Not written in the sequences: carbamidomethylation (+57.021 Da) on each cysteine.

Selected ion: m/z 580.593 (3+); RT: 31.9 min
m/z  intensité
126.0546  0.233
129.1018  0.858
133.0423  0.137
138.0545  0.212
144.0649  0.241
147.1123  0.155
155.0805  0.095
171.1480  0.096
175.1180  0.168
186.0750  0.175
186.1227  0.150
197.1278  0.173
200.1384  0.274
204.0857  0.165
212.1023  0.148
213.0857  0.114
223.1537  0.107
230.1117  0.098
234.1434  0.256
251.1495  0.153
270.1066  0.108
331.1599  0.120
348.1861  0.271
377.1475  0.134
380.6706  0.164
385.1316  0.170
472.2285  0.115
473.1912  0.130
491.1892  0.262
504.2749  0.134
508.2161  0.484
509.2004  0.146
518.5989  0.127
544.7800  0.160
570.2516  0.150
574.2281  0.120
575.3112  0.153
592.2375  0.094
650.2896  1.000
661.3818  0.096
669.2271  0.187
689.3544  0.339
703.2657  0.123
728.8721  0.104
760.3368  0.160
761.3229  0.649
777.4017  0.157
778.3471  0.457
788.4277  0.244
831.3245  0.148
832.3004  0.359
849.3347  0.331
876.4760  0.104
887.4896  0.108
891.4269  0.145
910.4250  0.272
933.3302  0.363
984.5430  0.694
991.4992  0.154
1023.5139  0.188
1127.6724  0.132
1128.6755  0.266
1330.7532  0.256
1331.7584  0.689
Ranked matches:
1. ASAM(+15.99)NTQELQAACNSK (0.99)
Mods: oxidation on M4
Calculated monoisotopic mass: 1738.7614 Da
Explained intensity: 43%
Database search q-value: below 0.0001
Fragment matches: 147.1123 [y1]; 234.1434 [y2]; 348.1861 [y3]; 508.2161 [y4]; 650.2896 [y6]; 778.3471 [y7]; 891.4269 [y8]; 230.1117 [b3]; 377.1475 [b4]; 491.1892 [b5]; 592.2375 [b6]; 849.3347 [b8]; 129.1018 [y1-H2O]; 331.1599 [y3-NH3]; 760.3368 [y7-H2O]; 761.3229 [y7-NH3]; 380.6706 [y7-H2O++]; 212.1023 [b3-H2O]; 574.2281 [b6-H2O]; 703.2657 [b7-NH3]; 831.3245 [b8-H2O]; 133.0423 [imm. C(cam)]

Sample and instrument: Species sampled: Mytilus edulis. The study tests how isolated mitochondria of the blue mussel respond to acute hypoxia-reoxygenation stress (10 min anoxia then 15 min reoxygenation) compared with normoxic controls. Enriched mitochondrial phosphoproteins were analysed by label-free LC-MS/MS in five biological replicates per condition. Recorded for this sample: material: digestive gland mitochondria; extract: phosphoprotein enrichment; treatment: hypoxia-reoxygenation (10 min anoxia, 15 min reoxygenation). The digest was prepared with trypsin. The instrument was Q Exactive.